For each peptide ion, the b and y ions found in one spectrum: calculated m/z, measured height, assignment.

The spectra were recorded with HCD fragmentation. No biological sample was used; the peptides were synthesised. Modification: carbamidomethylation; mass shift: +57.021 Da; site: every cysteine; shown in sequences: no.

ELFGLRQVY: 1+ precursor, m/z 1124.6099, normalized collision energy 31
182.081 8 y(1)
243.134 19 b(2)
390.202 11 b(3)
409.208 9 y(3)
447.224 30 b(4)
560.308 15 b(5)
565.309 14 y(4)
678.393 7 y(5)
716.409 100 b(6)
735.415 13 y(6)
844.468 34 b(7)
882.483 13 y(7)
943.536 63 b(8)
995.567 90 y(8)

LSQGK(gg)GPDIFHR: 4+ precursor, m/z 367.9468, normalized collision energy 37
156.593 6 y(2)^2+
175.119 62 y(1)
201.123 10 b(2)
230.127 7 y(3)^2+
286.669 2 y(4)^2+
312.178 55 y(2)
344.182 2 y(5)^2+
392.709 9 y(6)^2+
421.219 9 y(7)^2+
459.246 100 y(3)
542.288 2 y(8)^2+
572.330 57 y(4)
687.357 36 y(5)
784.410 21 y(6)
841.432 48 y(7)

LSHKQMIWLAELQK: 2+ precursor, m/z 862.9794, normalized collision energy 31
147.113 76 y(1)
275.171 34 y(2)
338.182 58 b(3)
388.255 42 y(3)
466.277 54 b(4)
512.773 4 b(8)^2+
517.298 33 y(4)
569.315 16 b(9)^2+
588.335 49 y(5)
594.336 40 b(5)
604.834 16 b(10)^2+
669.355 43 b(11)^2+
694.392 20 y(11)^2+
701.419 32 y(6)
725.376 42 b(6)
725.897 14 b(12)^2+
762.921 100 y(12)^2+
789.927 19 b(13)^2+
806.437 36 y(13)^2+
838.460 56 b(7)
887.499 66 y(7)
1000.583 38 y(8)
1024.540 28 b(8)
1131.623 51 y(9)
1137.624 28 b(9)
1208.661 15 b(10)
1259.682 77 y(10)
1337.703 22 b(11)
1387.777 42 y(11)
1450.787 18 b(12)

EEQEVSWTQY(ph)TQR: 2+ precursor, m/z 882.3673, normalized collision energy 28
175.119 3 y(1)
259.092 2 b(2)
303.178 3 y(2)
387.151 9 b(3)
404.225 8 y(3)
516.194 19 b(4)
615.262 8 b(5)
647.255 9 y(4)
702.294 2 b(6)
775.313 13 y(5)
876.361 45 y(6)
1062.440 31 y(7)
1149.472 100 y(8)
1248.541 24 y(9)
1377.583 7 y(10)

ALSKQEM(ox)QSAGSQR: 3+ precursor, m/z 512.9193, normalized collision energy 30
175.119 4 y(1)
185.128 27 b(2)
272.160 2 b(3)
367.183 1 y(7)^2+
390.210 5 y(3)
402.700 3 b(7)^2+
440.701 2 y(8)^2+
447.231 41 y(4)
466.729 2 b(8)^2+
510.245 3 b(9)^2+
518.268 40 y(5)
569.251 2 y(10)^2+
605.300 37 y(6)
633.299 9 y(11)^2+
657.357 5 b(6)
676.815 100 y(12)^2+
733.359 19 y(7)
804.392 8 b(7)
880.394 3 y(8)
1009.437 4 y(9)
1137.495 4 y(10)

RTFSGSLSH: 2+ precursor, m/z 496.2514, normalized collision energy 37
156.077 100 y(1)
243.109 29 y(2)
258.156 1 b(2)
356.193 1 y(3)
405.224 1 b(3)
492.257 2 b(4)
549.278 6 b(5)
636.310 25 b(6)
749.394 15 b(7)
836.426 22 b(8)